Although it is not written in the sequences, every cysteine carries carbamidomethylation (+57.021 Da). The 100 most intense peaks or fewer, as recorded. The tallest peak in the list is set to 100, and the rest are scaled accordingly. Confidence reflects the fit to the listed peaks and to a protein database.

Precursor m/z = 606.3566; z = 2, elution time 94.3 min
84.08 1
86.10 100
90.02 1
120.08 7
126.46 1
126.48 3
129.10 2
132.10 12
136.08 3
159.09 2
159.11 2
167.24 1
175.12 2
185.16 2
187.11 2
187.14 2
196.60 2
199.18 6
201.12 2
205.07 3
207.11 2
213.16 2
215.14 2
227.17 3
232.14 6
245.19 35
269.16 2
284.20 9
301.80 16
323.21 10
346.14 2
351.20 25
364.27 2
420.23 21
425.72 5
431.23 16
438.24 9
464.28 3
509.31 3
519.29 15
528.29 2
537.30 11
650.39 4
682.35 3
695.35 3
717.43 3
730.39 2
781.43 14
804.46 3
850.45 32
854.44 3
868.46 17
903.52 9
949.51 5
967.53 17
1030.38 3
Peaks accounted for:
y1 +L 132.10
y2 +L 245.19
b2 +LL 227.17
b3 +G 284.20
b4 +M[Oxidation] 431.23
b5 +P 528.29
b7 +PG 682.35
b8 +V 781.43
b9 +S 868.46
b10 +V 967.53
b5-CH4SO 464.28
b8-CH4SO 717.43
b9-CH4SO 804.46
b9-H2O 850.45
b10-H2O 949.51
a2 199.18
int(VS-CO) 159.11
int(VL-CO) 185.16
int(VS) 187.11
int(GM[Oxidation]) 205.07
int(VL) 213.16
int(PPGV) 351.20
int(PPGVS) 438.24
int(PPGVSV) 537.30
imm(L/I) 86.10
Interpretation: LLGM[Oxidation]PPGVSVLL
Confidence: 99%
Competing matches: none
Modified residues: oxidation on M4
Formula: C56H98N12O15S
Theoretical neutral mass: 1210.6995 Da
Precursor mass error: -0.7 ppm
Bonds covered: 9 of 11
From protein: Linoleate diol synthase (SMACR_09193, A0A8S9A3N1)
Specificity: one end was not made by the enzyme
Residues the ladder does not order: P6-G7

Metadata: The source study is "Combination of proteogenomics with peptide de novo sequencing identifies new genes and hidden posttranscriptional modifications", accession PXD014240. Species: Sordaria macrospora. Sample conditions: strain: R19027 (wild type); genotype: wild type; genome: PRJNA391581; material: mycelium; time: 7 days; medium: BMM liquid medium; method: trypsin digestion, pH 8. The peptides result from digestion with trypsin.